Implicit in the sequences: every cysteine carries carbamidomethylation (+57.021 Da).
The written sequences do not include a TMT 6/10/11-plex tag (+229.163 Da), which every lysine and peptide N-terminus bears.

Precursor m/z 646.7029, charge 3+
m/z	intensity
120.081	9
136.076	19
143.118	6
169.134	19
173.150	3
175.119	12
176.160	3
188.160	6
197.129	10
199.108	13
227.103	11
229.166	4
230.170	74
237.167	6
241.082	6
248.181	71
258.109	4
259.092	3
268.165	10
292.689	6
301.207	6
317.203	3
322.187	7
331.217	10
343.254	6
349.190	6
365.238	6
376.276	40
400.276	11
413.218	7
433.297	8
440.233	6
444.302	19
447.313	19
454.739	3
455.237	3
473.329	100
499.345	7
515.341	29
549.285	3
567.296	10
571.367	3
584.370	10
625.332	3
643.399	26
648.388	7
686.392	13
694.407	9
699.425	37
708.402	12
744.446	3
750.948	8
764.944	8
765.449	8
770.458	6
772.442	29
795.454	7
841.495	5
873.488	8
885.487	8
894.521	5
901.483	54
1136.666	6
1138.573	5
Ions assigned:
473.329 → y2
230.170 → tag ion
901.483 → b6
376.276 → y1
699.425 → y4
515.341 → b3
772.442 → b5
643.399 → b4
169.134 → int(PV-28)
444.302 → b2
199.108 → int(EP-28)
227.103 → int(EP)
331.217 → b1
268.165 → int(PVA)
197.129 → int(PV)
873.488 → a6
770.458 → y5
241.082 → int(EE-18)
237.167 → y2^2
841.495 → y6
258.109 → int(QE)
744.446 → a5
259.092 → int(EE)
Putative peptide: TLAQEEPVAAPEPK
Match confidence: 99%
Precursor error: -0.3 ppm
Share of listed intensity explained: 59%
Order taken from the database: P7-V8, P11-E12

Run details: This sample is of Homo sapiens origin. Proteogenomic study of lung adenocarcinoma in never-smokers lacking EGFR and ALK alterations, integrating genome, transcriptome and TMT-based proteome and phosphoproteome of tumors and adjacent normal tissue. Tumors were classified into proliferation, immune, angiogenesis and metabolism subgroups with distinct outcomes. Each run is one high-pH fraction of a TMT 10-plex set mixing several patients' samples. Sample conditions: material: lung tissue; clinical group: never-smoker lung adenocarcinoma without EGFR or ALK alteration; extract: tryptic peptides, high-pH reversed-phase fraction, global proteome; fraction: 1. The proteins underwent trypsin digestion. These are HCD spectra acquired on Q Exactive.